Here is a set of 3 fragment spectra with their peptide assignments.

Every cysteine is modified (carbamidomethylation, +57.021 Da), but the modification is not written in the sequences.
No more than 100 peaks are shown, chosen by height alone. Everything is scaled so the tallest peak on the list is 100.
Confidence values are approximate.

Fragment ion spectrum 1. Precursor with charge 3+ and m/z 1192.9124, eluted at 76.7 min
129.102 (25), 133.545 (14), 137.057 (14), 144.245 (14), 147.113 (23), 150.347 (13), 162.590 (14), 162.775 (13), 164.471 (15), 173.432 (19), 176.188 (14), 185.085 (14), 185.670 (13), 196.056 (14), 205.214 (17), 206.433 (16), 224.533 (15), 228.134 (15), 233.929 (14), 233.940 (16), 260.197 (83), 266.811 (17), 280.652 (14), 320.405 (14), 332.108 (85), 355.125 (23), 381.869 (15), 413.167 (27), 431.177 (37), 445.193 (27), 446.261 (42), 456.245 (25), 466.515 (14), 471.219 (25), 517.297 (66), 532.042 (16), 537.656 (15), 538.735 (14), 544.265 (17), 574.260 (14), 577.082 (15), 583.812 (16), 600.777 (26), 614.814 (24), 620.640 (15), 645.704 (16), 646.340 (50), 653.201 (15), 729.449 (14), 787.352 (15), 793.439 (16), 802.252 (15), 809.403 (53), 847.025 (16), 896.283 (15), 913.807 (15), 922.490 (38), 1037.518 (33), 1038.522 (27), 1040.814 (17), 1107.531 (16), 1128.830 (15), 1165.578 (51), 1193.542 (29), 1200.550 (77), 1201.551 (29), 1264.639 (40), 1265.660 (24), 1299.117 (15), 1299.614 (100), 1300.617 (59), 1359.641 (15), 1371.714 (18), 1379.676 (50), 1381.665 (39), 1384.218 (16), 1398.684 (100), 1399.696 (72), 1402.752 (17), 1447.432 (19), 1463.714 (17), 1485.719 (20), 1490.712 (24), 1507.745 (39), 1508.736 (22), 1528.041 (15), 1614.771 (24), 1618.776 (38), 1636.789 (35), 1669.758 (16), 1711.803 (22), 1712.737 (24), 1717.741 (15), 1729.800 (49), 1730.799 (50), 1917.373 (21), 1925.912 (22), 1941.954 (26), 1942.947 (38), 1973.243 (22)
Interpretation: [+43.0058]-LLQGTREEDDVVSEDLVQQDVQDLYEAGELK - confident, 99%
Precursor error: +1.1 ppm; Bond coverage: 19 of 30; Protein's organism: Homo sapiens
Fragment matches:
a1: 129.102
y1: 147.113
internal VQ: 228.134
y2: 260.197
internal SED: 332.108
internal VSED: 431.177
internal SEDL: 445.193
y4: 446.261
internal DLVQ: 456.245
internal VQQD: 471.219
y5: 517.297
b10^2: 600.777
y6: 646.340
y7: 809.403
y8: 922.490
y9: 1037.518
y9+i: 1038.522
y10: 1165.578
b10: 1200.550
b10+i: 1201.551
y11: 1264.639
b11: 1299.614
b11+i: 1300.617
y24-H2O^2: 1359.641
y12: 1379.676
b12-NH3: 1381.665
b12: 1398.684
b12+i: 1399.696
b13: 1485.719
y13-NH3: 1490.712
y13: 1507.745
y13+i: 1508.736
b14: 1614.771
y14-NH3: 1618.776
b15-H2O: 1711.803
b15-NH3: 1712.737
b15: 1729.800
b15+i: 1730.799
b17: 1941.954
b17+i: 1942.947

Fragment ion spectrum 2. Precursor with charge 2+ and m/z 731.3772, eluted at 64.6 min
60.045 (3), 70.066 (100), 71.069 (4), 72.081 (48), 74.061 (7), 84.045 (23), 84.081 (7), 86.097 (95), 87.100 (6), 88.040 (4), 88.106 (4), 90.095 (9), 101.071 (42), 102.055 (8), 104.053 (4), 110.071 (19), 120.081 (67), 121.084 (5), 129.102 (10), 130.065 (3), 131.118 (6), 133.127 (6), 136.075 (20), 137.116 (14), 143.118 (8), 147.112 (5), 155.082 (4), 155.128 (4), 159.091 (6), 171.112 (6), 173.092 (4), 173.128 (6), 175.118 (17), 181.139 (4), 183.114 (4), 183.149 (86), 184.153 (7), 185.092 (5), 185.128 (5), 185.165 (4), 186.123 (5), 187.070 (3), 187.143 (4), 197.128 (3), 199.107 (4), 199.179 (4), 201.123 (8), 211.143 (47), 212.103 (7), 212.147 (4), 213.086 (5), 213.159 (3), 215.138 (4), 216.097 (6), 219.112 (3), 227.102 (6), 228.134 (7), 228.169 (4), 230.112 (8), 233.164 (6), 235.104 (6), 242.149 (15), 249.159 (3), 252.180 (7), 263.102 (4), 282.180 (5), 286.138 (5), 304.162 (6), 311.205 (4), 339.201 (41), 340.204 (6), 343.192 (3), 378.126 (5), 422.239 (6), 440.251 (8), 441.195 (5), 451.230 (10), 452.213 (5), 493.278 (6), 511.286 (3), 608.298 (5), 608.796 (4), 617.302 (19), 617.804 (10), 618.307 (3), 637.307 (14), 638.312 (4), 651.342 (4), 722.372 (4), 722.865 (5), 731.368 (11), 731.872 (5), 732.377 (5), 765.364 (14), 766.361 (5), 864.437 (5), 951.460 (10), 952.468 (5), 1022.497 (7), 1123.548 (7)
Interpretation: PLQTASVQWFER - confident, 99%
Precursor error: -0.9 ppm; Bond coverage: 10 of 11; Protein's organism: Homo sapiens
Fragment matches:
Imm-S: 60.045
Imm-P: 70.066
Imm-P+i: 71.069
Imm-V: 72.081
Imm-T: 74.061
Imm-E-H2O: 84.045
Imm-L/I: 86.097
Imm-L/I+i: 87.100
Imm-Q: 101.071
Imm-E: 102.055
Imm-F: 120.081
Imm-F+i: 121.084
internal TA-H2O: 155.082
Imm-W: 159.091
internal TA: 173.092
y1: 175.118
a2: 183.149
a2+i: 184.153
b2: 211.143
internal QT-H2O: 212.103
b2+i: 212.147
internal VQ: 228.134
internal QT: 230.112
internal LQ: 242.149
y2: 304.162
a3: 311.205
b3: 339.201
b3+i: 340.204
b4-H2O: 422.239
b4: 440.251
y3: 451.230
b5-H2O: 493.278
b5: 511.286
y10-H2O^2: 617.302
y10-H2O^2+i: 617.804
y10-H2O^2+2i: 618.307
y4: 637.307
y4+i: 638.312
precursor-H2O^2: 722.372
precursor-NH3^2: 722.865
y5: 765.364
y5+i: 766.361
y6: 864.437
y7: 951.460
y7+i: 952.468
y8: 1022.497
y9: 1123.548

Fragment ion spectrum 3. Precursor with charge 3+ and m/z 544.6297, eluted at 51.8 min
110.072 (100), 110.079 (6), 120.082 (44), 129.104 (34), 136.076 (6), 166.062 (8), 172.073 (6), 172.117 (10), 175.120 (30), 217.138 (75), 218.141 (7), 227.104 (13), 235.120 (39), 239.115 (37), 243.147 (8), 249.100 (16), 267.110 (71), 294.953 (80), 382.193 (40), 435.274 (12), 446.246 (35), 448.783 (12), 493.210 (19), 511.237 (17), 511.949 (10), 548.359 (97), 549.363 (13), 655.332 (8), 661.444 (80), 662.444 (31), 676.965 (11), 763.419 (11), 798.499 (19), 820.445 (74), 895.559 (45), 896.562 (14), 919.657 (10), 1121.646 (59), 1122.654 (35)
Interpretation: MIHEPEPHILLFR - confident, 99%
Precursor error: +1.2 ppm; Bond coverage: 8 of 12
Fragment matches:
Imm-H: 110.072
Imm-F: 120.082
y1: 175.120
a2: 217.138
a2+i: 218.141
internal EP: 227.104
internal PH: 235.120
internal HE-CO: 239.115
internal HE-H2O: 249.100
internal HE: 267.110
b3: 382.193
y3: 435.274
internal HEPE: 493.210
b4: 511.237
y4: 548.359
y4+i: 549.363
y5: 661.444
y5+i: 662.444
y6: 798.499
y7: 895.559
y7+i: 896.562
y9: 1121.646
y9+i: 1122.654

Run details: The sample under study is from Homo sapiens. Tandem mass spectra were obtained by HCD.